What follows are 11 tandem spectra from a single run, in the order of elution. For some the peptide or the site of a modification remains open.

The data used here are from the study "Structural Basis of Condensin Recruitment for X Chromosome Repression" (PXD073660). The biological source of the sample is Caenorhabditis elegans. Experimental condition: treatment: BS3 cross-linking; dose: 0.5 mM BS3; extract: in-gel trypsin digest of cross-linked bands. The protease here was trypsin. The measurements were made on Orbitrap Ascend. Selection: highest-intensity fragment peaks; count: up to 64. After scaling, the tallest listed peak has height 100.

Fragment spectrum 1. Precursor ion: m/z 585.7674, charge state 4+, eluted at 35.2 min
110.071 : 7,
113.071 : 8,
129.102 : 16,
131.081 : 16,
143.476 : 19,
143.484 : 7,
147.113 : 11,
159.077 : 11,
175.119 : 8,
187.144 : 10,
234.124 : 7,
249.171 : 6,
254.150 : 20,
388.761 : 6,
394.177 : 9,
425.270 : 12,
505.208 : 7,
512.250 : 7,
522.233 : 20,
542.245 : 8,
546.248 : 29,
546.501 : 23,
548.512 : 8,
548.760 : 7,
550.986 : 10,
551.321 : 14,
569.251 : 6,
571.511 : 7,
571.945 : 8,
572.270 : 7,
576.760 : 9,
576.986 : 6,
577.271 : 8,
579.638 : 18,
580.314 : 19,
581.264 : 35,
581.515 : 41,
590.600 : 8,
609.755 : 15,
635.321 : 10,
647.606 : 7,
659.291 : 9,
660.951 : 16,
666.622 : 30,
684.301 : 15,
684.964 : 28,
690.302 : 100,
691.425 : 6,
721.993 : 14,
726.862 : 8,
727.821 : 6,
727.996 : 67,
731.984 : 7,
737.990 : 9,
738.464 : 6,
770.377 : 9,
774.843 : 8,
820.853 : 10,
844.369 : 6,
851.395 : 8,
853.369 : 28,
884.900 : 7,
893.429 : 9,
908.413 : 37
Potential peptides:
  GTIANDKGEHVSIESEIQSC[+57.0215]K with a calcium ion in place of two protons (+37.947 Da) (unlocalised), 90%
Protein's organism: Caenorhabditis elegans; Observed mass: 2339.040 Da
Annotation: 110.07 H immonium | 129.10 y1-H2O | 131.08 a2 | 147.11 y1 | 159.08 b2 | 254.15 b3-H2O | 394.18 y3 | 505.21 y4-NH3 | 512.25 b10++ | 522.23 y4 | 546.25 y19++++ | 546.50 y19++++ 13C | 569.25 b16+++ | 571.51 y20++++ | 572.27 b6 | 581.26 precursor-H2O++++ | 581.52 precursor-NH3++++ | 609.76 y10++ | 635.32 y5 | 659.29 y11++ | 666.62 y17+++ | 690.30 y18+++ | 727.82 y12++ | 728.00 y19+++ | 731.98 b20+++ | 820.85 y14++ | 844.37 b16-H2O++ | 851.40 y7 | 853.37 b16++ | 884.90 y15++

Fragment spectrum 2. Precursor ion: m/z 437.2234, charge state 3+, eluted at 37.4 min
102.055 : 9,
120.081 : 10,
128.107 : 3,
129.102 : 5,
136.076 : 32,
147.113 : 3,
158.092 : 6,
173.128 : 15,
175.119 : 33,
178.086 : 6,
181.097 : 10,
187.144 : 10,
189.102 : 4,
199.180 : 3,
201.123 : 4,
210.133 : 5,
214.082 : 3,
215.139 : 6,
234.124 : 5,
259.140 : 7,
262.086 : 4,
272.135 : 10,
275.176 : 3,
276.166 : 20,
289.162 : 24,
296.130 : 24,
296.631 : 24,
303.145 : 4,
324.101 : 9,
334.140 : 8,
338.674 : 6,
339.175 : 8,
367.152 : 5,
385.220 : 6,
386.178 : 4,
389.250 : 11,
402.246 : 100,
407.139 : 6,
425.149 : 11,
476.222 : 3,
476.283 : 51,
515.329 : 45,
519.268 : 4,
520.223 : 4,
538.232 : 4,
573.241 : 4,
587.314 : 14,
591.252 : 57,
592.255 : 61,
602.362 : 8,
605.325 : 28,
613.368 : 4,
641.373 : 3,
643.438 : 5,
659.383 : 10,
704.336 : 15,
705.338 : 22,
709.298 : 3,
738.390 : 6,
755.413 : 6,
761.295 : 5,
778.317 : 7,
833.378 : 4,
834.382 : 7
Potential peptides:
  [+43.0058]-YRNDLESLTR, 50%
  none of these, 50%
Observed mass: 1308.648 Da
Annotation: 102.06 E immonium | 136.08 Y immonium | 158.09 y1-NH3 | 175.12 y1 | 259.14 y2-NH3 | 276.17 y2 | 296.63 b4++ | 386.18 RND internal | 389.25 y3 | 476.28 y4 | 587.31 y5-H2O | 605.33 y5 | 705.34 b5 | 834.38 b6

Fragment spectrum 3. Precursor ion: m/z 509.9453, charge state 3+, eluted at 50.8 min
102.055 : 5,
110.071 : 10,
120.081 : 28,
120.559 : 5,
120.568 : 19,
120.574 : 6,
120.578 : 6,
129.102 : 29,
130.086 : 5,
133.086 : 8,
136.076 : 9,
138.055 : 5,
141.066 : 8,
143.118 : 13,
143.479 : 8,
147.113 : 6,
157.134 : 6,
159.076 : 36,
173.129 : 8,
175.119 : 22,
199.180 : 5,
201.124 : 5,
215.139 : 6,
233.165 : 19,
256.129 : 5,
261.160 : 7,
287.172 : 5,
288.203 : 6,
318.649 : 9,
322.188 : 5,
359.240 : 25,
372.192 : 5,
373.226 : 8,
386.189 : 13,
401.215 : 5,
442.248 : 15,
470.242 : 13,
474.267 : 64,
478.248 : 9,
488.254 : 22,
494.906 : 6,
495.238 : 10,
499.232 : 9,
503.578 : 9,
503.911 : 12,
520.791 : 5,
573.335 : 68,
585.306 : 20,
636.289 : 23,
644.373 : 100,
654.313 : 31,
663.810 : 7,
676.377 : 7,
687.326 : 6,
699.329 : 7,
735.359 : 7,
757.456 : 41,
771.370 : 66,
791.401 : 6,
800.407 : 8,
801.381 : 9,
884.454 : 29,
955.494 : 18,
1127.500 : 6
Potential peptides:
  KLMDPE[+57.0215]LAVDALR, 75%
  none of these, 25%
Observed mass: 1526.814 Da
Annotation: 175.12 y1 | 287.17 y5++ | 288.20 y2 | 359.24 y3 | 373.23 b3 | 386.19 b6++ | 470.24 b4-H2O | 474.27 y4 | 478.25 b8++ | 488.25 b4 | 520.79 y9++ | 573.34 y5 | 585.31 b5 | 644.37 y6 | 757.46 y7 | 771.37 b6 | 884.45 b7 | 955.49 b8

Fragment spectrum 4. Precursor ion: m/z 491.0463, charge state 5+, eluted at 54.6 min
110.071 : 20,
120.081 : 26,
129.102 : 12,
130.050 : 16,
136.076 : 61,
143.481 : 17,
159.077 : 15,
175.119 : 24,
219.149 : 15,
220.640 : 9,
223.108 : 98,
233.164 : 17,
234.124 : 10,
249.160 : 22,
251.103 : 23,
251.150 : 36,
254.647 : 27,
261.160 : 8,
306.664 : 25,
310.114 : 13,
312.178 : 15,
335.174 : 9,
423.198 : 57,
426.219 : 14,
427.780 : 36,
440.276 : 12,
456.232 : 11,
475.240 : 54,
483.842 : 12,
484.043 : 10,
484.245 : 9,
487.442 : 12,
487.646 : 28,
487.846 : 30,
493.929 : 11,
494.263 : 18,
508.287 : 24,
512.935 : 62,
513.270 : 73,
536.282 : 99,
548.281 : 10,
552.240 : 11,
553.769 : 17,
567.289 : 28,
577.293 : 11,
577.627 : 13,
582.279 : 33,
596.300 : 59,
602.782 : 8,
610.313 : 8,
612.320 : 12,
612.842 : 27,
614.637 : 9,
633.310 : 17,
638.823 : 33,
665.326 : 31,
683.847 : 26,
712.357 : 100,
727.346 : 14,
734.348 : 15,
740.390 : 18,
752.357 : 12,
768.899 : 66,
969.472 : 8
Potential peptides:
  IHGDLESYIFLH[+57.0215]ELDGDKHR, 70%
  none of these, 30%
Observed mass: 2450.195 Da
Annotation: 110.07 H immonium | 120.08 F immonium | 136.08 Y immonium | 175.12 y1 | 220.64 y3++ | 223.11 SY-CO internal | 233.16 IF-CO internal | 251.10 SY internal | 251.15 b2 | 261.16 IF internal | 306.66 y5++ | 310.11 HGD internal | 312.18 y2 | 423.20 b4 | 426.22 y10+++ | 440.28 y3 | 475.24 y11+++ | 487.44 precursor-H2O^5 | 487.65 precursor-NH3^5 | 487.85 precursor-NH3^5 13C | 508.29 a5 | 512.94 y12+++ | 513.27 y12+++ 13C | 536.28 b5 | 552.24 H[+57.0215]ELD internal | 567.29 y13+++ | 582.28 y9++ | 596.30 y14+++ | 612.32 y5 | 638.82 y10++ | 665.33 b6 | 712.36 y11++ | 727.35 y6 | 752.36 b7 | 768.90 y12++ | 969.47 y8

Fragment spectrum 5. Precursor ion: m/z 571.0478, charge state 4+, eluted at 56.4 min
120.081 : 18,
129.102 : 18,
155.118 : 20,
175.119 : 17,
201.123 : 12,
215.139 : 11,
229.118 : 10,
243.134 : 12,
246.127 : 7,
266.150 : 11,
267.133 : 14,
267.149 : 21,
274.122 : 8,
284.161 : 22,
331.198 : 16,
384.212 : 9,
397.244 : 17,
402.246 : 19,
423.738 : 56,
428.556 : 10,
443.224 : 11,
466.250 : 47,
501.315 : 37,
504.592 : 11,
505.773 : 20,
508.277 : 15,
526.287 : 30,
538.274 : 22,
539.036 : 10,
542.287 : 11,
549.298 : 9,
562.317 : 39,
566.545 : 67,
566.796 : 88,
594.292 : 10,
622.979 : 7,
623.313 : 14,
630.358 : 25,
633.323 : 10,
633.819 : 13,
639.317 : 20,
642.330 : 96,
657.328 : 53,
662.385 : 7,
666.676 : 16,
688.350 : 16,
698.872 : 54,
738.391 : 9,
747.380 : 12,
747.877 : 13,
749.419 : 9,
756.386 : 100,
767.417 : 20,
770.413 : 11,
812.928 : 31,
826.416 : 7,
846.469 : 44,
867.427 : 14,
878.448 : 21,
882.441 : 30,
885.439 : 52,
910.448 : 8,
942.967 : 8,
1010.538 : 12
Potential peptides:
  [+26.0157]-EKIEMLDLC[+57.0215]LKDHEVNIR, 80%
  none of these, 20%
Observed mass: 2280.162 Da
Annotation: 175.12 y1 | 201.12 LD-CO internal | 215.14 IE-CO internal | 229.12 LD internal | 243.13 IE internal | 246.13 LC[+57.0215]-CO internal | 266.15 b2-H2O | 267.13 b2-NH3 | 274.12 LC[+57.0215] internal | 284.16 b2 | 384.21 y6++ | 397.24 b3 | 402.25 y3 | 428.56 y10+++ | 443.22 b7++ | 466.25 y11+++ | 501.32 y4 | 504.59 y12+++ | 505.77 y8++ | 508.28 b4-H2O | 526.29 b4 | 542.29 y13+++ | 562.32 y9++ | 566.55 precursor-H2O++++ | 566.80 precursor-NH3++++ | 594.29 b14+++ | 630.36 y5 | 633.32 y10-H2O++ | 633.82 y10-NH3++ | 639.32 b5-H2O | 642.33 y10++ | 657.33 b5 | 666.68 y16+++ | 698.87 y11++ | 747.38 y12-H2O++ | 747.88 y12-NH3++ | 756.39 y12++ | 767.42 y6 | 770.41 b6 | 812.93 y13++ | 826.42 b13++ | 867.43 b7-H2O | 878.45 y14++ | 882.44 y7 | 885.44 b7 | 942.97 y15++ | 1010.54 y8

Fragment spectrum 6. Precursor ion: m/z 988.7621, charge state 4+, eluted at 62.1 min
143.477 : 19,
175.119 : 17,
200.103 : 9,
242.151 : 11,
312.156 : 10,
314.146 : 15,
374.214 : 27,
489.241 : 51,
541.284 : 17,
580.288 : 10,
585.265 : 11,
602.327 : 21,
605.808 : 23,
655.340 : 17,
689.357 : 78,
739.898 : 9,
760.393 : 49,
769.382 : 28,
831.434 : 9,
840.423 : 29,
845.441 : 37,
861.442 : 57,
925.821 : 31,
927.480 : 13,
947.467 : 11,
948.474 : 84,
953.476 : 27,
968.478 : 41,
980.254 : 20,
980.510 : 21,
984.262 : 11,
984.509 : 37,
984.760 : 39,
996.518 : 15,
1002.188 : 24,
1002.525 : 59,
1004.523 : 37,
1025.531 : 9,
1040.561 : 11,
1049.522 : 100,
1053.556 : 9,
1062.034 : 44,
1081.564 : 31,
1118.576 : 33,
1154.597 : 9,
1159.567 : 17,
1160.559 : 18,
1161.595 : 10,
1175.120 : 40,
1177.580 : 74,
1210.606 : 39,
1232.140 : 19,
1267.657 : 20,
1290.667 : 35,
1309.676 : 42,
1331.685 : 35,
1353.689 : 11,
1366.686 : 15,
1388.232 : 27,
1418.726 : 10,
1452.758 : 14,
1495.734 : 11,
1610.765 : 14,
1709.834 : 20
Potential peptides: none found
Observed mass: 3951.019 Da

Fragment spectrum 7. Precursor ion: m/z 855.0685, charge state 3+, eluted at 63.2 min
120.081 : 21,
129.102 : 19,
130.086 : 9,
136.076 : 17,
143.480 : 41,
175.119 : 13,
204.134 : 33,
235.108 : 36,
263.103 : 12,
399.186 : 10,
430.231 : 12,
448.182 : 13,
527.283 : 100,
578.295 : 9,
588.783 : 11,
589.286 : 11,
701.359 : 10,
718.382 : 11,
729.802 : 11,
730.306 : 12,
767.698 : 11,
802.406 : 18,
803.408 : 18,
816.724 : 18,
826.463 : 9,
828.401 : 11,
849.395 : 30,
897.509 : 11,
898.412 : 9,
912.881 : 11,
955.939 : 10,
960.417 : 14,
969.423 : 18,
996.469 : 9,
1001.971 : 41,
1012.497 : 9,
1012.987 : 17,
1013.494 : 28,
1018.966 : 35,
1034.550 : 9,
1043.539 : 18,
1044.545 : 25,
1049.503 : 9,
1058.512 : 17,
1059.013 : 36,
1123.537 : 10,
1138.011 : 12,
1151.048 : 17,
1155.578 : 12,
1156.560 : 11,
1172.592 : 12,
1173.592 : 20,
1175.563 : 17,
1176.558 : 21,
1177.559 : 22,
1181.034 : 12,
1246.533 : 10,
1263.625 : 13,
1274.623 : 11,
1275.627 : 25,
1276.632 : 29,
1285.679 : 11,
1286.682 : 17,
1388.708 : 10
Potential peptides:
  DFGQIFNC[+57.0215]LLPDAHASLVPPEGK with a calcium ion in place of two protons (+37.947 Da) (unlocalised), 90%
Protein's organism: Caenorhabditis elegans; Observed mass: 2562.184 Da
Annotation: 120.08 F immonium | 129.10 y1-H2O | 130.09 y1-NH3 | 204.13 y2 | 235.11 a2 | 263.10 b2 | 430.23 y4 | 448.18 b4 | 527.28 y5 | 816.72 y22+++ | 826.46 y8 | 849.40 precursor-NH3+++ | 897.51 y9 | 912.88 b16++ | 960.42 b17-H2O++ | 969.42 b17++ | 1001.97 y18++ | 1018.97 b18++ | 1034.55 y10 | 1049.50 y19-H2O++ | 1058.51 y19++ | 1059.01 y19++ 13C | 1151.05 y21++

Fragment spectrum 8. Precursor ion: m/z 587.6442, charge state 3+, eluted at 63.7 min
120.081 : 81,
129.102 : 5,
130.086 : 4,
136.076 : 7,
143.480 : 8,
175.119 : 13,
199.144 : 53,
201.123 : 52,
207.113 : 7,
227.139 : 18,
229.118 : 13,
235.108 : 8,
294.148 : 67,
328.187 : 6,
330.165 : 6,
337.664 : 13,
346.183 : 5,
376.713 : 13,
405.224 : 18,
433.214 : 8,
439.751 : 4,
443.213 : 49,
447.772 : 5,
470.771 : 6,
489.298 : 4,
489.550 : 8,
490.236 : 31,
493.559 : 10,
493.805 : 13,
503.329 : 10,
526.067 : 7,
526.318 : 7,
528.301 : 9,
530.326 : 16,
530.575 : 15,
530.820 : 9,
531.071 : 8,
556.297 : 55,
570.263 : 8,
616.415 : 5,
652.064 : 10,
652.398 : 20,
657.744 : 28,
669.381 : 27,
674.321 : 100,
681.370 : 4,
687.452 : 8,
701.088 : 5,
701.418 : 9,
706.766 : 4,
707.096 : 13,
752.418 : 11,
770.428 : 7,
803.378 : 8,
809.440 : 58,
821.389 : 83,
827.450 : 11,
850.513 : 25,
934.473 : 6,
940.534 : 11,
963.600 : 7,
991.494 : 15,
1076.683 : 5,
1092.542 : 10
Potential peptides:
  [+26.0157]-SITDILTGLFSPGSGNR, 75%
  none of these, 25%
Observed mass: 1759.911 Da
Annotation: 120.08 F immonium | 175.12 y1 | 199.14 a2 | 201.12 DI-CO internal | 207.11 FS-CO internal | 227.14 b2 | 229.12 DI internal | 235.11 FS internal | 294.15 y6++ | 328.19 b3 | 330.17 ITD internal | 337.66 y7++ | 346.18 y3 | 433.21 y4 | 443.21 b4 | 490.24 y5 | 528.30 a5 | 556.30 b5 | 570.26 y6-NH3 | 669.38 b6 | 674.32 y7 | 752.42 b7-H2O | 770.43 b7 | 803.38 y8-H2O | 809.44 b8-H2O | 821.39 y8 | 827.45 b8 | 934.47 y9 | 940.53 b9 | 991.49 y10 | 1092.54 y11

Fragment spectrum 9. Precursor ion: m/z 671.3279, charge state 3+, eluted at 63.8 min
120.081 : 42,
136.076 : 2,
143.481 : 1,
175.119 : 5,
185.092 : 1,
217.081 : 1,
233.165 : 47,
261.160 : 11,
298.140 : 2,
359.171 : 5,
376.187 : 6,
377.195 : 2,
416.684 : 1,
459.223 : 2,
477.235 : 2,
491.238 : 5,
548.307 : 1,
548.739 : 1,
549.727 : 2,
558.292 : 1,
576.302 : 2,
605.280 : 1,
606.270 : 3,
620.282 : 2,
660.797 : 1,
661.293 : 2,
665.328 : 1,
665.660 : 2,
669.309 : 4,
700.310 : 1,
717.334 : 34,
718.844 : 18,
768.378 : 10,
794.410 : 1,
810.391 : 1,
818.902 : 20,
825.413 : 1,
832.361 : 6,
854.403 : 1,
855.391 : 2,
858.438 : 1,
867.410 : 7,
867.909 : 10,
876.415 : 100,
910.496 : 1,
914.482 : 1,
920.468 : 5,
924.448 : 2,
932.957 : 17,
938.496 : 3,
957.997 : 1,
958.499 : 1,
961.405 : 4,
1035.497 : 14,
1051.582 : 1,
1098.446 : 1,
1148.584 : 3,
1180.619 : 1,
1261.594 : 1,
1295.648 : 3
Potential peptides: unassigned
Observed mass: 2010.962 Da

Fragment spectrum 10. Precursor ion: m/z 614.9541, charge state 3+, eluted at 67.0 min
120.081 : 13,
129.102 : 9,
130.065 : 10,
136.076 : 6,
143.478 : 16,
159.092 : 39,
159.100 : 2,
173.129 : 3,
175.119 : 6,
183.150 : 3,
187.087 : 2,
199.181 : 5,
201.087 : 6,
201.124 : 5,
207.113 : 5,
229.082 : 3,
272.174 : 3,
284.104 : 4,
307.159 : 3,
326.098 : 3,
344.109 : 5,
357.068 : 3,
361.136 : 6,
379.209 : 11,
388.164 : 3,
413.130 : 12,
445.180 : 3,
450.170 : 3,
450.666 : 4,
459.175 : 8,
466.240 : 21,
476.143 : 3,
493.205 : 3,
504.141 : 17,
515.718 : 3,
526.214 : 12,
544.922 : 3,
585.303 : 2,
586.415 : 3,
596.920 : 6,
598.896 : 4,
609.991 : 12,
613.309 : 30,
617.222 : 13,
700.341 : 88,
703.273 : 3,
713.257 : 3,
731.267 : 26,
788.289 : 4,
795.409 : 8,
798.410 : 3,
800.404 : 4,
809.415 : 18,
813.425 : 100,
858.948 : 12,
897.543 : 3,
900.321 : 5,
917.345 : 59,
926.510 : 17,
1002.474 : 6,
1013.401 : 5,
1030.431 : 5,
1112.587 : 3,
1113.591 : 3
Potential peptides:
  [+26.0157]-DSDC[+57.0215]LNWLLSFSGFR, 85%
  none of these, 15%
Mass error: -0.1 ppm; Protein's organism: Caenorhabditis elegans; Observed mass: 1841.840 Da
Annotation: 120.08 F immonium | 159.09 W immonium | 173.13 LS-CO internal | 175.12 y1 | 201.09 a2 | 201.12 LS internal | 229.08 b2 | 307.16 y5++ | 326.10 b3-H2O | 344.11 b3 | 379.21 y3 | 388.16 C[+57.0215]LN internal | 466.24 y4 | 476.14 a4 | 504.14 b4 | 613.31 y5 | 617.22 b5 | 700.34 y6 | 703.27 a6 | 713.26 b6-H2O | 731.27 b6 | 795.41 y7-H2O | 813.43 y7 | 900.32 b7-NH3 | 917.35 b7 | 926.51 y8 | 1013.40 b8-NH3 | 1030.43 b8 | 1112.59 y9 | 1113.59 y9 13C

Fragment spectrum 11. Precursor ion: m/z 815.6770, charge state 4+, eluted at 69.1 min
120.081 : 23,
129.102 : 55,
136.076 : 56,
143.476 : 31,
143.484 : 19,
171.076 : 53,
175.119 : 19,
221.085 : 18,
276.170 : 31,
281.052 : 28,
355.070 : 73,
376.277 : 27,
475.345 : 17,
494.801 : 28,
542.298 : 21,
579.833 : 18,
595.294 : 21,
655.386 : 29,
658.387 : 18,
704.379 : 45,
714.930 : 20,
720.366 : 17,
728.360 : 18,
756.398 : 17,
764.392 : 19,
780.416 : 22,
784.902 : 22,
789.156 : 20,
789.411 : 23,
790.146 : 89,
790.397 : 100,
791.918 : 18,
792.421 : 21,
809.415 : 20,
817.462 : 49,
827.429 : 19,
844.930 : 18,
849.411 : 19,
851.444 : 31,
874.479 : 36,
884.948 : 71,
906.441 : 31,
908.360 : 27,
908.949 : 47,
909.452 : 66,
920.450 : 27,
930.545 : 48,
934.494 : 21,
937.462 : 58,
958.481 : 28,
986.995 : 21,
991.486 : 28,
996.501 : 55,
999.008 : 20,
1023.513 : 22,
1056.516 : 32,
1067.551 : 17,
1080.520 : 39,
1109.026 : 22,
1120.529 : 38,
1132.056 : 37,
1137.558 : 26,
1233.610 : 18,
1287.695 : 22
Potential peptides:
  FKPAPLYILDEVD[+57.0215]AALDLSHTANIGM[+15.9949]MIK, 15%
  FKPAPLYILDEVDAALDLSH[+57.0215]TANIGM[+15.9949]MIK, 10%
  none of these, 75%
Observed mass: 3258.679 Da
Annotation (top candidate): 120.08 F immonium | 129.10 y1-H2O | 136.08 Y immonium | 276.17 b2 | 579.83 b10++ | 595.29 y5 | 817.46 b7 | 851.44 y16++ | 930.55 b8 | 937.46 y17++ | 987.00 y18++ | 1109.03 y20++ | 1287.70 b11